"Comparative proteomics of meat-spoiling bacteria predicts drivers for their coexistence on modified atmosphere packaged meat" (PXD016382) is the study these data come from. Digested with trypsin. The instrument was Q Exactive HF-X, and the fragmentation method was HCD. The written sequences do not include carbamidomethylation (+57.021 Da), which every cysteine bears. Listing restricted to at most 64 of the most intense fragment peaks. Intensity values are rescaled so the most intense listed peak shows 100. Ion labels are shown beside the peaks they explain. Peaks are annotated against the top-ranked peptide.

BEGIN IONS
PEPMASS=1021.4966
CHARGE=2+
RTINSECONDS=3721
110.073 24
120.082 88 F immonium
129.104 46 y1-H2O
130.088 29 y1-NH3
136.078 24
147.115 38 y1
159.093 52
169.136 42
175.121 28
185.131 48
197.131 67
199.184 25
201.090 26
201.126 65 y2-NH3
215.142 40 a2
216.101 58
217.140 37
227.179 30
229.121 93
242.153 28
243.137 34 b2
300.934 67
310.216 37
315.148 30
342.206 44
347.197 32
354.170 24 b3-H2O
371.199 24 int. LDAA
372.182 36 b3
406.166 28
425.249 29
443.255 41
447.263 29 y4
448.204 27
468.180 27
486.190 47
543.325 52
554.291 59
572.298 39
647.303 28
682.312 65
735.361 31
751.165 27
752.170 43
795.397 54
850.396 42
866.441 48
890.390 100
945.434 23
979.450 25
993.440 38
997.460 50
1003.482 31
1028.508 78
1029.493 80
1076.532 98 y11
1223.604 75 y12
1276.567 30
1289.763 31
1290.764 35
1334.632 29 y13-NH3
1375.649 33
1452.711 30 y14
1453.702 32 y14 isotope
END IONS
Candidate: ELEAFTQFGSDLDAATQAK [high, 90%]
Modified residues: none
Formula: C89H136N22O33
Matched intensity: 26%
Bond coverage: 7 of 18
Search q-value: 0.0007